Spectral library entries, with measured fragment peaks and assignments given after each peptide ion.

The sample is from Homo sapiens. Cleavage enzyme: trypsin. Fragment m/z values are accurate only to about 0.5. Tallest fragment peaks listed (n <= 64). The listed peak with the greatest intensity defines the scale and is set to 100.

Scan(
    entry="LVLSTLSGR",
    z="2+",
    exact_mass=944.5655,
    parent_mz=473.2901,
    peaks={185.1: (18, "a2+"), 213.1: (26, "b2+"), 228.1: 3, 232.1: (3, "y2+"), 258.2: 2, 280.1: 8, 281.1: 3, 298.1: 10, 299.2: 3, 319.2: (10, "y3+"), 326.2: (10, "b3+"), 349.2: 5, 351.5: 3, 358.3: 3, 359.7: 10, 360.3: 2, 367.2: (24, "y7++"), 374.3: 4, 395.3: (9, "b4-H2O+"), 413.3: (5, "b4+"), 414.4: 3, 422.7: 3, 423.5: 2, 427.3: 2, 429.3: 3, 432.3: (11, "y4+"), 437.4: 3, 438.3: 3, 439.5: 2, 441.8: 2, 445.3: 3, 449.9: 2, 451.0: 4, 452.2: 5, 454.3: 16, 455.3: 33, 456.3: 4, 457.7: 6, 458.5: 4, 460.7: 5, 461.6: 4, 463.5: 10, 464.4: (17, "parent-H2O++"), 496.3: (4, "b5-H2O+"), 514.4: (4, "b5+"), 533.4: (8, "y5+"), 570.6: 3, 584.4: 4, 591.5: 2, 595.7: 4, 602.5: 2, 608.6: 3, 609.5: (4, "b6-H2O+"), 620.4: (26, "y6+"), 627.4: (8, "b6+"), 652.5: 2, 697.5: 4, 714.5: (2, "b7+"), 715.5: (3, "y7-H2O+"), 718.4: 8, 731.6: 3, 733.5: (100, "y7+"), 734.5: (5, "y7+ isotope"), 747.5: 3}
)
Est. probability: 99%